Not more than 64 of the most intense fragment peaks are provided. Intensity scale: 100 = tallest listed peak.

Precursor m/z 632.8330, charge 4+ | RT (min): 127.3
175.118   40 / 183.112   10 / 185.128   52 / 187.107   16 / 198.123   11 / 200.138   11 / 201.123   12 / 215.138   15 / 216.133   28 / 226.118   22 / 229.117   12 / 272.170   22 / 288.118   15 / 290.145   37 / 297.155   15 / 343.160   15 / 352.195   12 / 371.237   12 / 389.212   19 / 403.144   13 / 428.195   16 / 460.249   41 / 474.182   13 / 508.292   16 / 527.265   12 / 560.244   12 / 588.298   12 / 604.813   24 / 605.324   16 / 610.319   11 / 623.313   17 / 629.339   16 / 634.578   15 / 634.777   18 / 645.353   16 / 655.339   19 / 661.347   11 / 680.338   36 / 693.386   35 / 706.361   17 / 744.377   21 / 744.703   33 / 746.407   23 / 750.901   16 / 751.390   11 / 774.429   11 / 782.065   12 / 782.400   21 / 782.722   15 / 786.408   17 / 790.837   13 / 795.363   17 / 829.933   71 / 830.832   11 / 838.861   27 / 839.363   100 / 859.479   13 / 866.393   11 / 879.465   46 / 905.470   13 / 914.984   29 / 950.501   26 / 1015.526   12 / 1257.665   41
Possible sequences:
#1 LALDSEAAVSADKPDSVLTHHVPR (confidence 0.99)
Error: -0.1 ppm
Share of listed intensity explained: 44%
Bonds covered: 17 of 23
Protein: DNA helicase MCM9 (MCM9, Q9NXL9)
Measured neutral mass: 2527.303 Da
Labelled peaks:
175.118   40 y1 / 183.112   10 ? / 185.128   52 b2 / 187.107   16 ? / 198.123   11 ? / 200.138   11 ? / 201.123   12 ? / 215.138   15 ? / 216.133   28 ? / 226.118   22 ? / 229.117   12 ? / 272.170   22 y2 / 288.118   15 internal-SEA / 290.145   37 ? / 297.155   15 ? / 343.160   15 ? / 352.195   12 internal-LTH / 371.237   12 y3 / 389.212   19 ? / 403.144   13 internal-DSEA / 428.195   16 ? / 460.249   41 ? / 474.182   13 ? / 508.292   16 y4 / 527.265   12 ? / 560.244   12 ? / 588.298   12 ? / 604.813   24 ? / 605.324   16 ? / 610.319   11 y17+++ / 623.313   17 ? / 629.339   16 y11++ / 634.578   15 ? / 634.777   18 ? / 645.353   16 y5 / 655.339   19 ? / 661.347   11 ? / 680.338   36 ? / 693.386   35 y12++ / 706.361   17 ? / 744.377   21 y21+++ / 744.703   33 ? / 746.407   23 y6 / 750.901   16 y13++ / 751.390   11 ? / 774.429   11 ? / 782.065   12 y22+++ / 782.400   21 y22+++ M+1 / 782.722   15 ? / 786.408   17 y14++ / 790.837   13 ? / 795.363   17 ? / 829.933   71 y15++ / 830.832   11 ? / 838.861   27 ? / 839.363   100 ? / 859.479   13 y7 / 866.393   11 ? / 879.465   46 y16++ / 905.470   13 ? / 914.984   29 y17++ / 950.501   26 y18++ / 1015.526   12 ? / 1257.665   41 y11

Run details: The material is from Homo sapiens. Conditions of this sample: strain: K562; treatment: none (nuclear proteome); extract: nuclear extract, FASP digest; method: label-free, SAX fractionation; fraction: SAX pH 8. Digestion protease: trypsin. How were the ions fragmented? By HCD.